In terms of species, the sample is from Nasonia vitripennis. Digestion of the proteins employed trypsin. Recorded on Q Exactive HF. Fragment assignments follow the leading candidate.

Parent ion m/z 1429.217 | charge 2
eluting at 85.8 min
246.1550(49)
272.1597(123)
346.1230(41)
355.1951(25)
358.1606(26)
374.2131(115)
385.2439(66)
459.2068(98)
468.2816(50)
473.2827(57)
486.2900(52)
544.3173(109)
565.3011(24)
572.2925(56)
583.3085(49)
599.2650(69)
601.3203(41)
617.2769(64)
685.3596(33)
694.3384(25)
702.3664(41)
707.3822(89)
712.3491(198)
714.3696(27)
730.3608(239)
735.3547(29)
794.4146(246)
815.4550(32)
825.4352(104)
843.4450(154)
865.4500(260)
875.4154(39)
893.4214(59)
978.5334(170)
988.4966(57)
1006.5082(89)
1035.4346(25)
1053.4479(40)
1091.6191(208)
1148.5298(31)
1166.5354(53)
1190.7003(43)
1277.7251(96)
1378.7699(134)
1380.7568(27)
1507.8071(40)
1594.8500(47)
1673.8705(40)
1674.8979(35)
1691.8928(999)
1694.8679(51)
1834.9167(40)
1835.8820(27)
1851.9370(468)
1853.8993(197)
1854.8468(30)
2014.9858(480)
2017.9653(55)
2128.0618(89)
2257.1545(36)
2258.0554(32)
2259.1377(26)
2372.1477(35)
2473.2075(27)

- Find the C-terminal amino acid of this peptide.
  Arginine (R).

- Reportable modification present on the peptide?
  Yes. Present: carbamidomethylation on C10.

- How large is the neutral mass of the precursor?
  First m/z − 1.00728, then × 2: 2856.419 Da.

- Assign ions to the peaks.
  246.1550,y2
374.2131,y3
473.2827,y4
544.3173,y5
707.3822,y6
794.4146,y7
865.4500,y8
978.5334,y9
1091.6191,y10
1190.7003,y11
1277.7251,y12
1378.7699,y13
1507.8071,y14
1594.8500,y15
1691.8928,y16
1851.9370,y17
2014.9858,y18
2128.0618,y19
2372.1477,y21
2473.2075,y22
272.1597,b3
385.2439,b4
486.2900,b5
601.3203,b6
730.3608,b7
843.4450,b8
1006.5082,b9
1166.5354,b10
1673.8705,y16-18
1834.9167,y17-17
468.2816,b5-18
583.3085,b6-18
712.3491,b7-18
825.4352,b8-18
988.4966,b9-18
1148.5298,b10-18
702.3664,a7
815.4550,a8
346.1230,int(TDE)
358.1606,int(DEI)
459.2068,int(LTDE)

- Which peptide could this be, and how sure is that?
  SAILTDEIYC[Carbamidomethyl]PSETSVLLASYAVQAR
Confidence in the match: near certain